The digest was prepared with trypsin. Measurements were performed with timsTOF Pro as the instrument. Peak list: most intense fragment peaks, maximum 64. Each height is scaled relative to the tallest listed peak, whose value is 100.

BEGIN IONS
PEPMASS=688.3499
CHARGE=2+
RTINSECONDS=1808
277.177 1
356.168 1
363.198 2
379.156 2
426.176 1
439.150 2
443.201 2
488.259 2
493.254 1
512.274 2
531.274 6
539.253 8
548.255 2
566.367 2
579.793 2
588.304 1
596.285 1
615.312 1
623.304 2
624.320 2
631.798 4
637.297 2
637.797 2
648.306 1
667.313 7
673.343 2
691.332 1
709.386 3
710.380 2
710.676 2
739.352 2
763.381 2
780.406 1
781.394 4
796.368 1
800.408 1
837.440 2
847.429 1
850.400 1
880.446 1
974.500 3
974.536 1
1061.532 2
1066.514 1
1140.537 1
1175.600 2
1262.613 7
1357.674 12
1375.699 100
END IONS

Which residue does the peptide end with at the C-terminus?
K (lysine).

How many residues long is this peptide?
13 amino acid residues.

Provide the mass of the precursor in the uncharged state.
1374.685 Da, i.e. (m/z − 1.00728) × 2.

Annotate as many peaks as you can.
709.386 = y7, 837.440 = y8, 974.500 = y9, 1061.532 = y10, 531.274 = y10++, 1175.600 = y11, 588.304 = y11++, 1262.613 = y12, 631.798 = y12++, 539.253 = b5, 667.313 = b6, 780.406 = b7, 623.304 = y12-NH3++, 763.381 = b7-NH3, 850.400 = b8-NH3, 1140.537 = b11-H2O, 1375.699 = p

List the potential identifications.
ISNSHQLSFSGAK
Estimated probability: 0.99

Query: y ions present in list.
y7, y8, y9, y10, y11 and y12.

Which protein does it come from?
SusC/RagA family protein (BKM63_00795, A0A1J7BYS0), residues 340 to 352 (other genes whose proteins hold it: 1).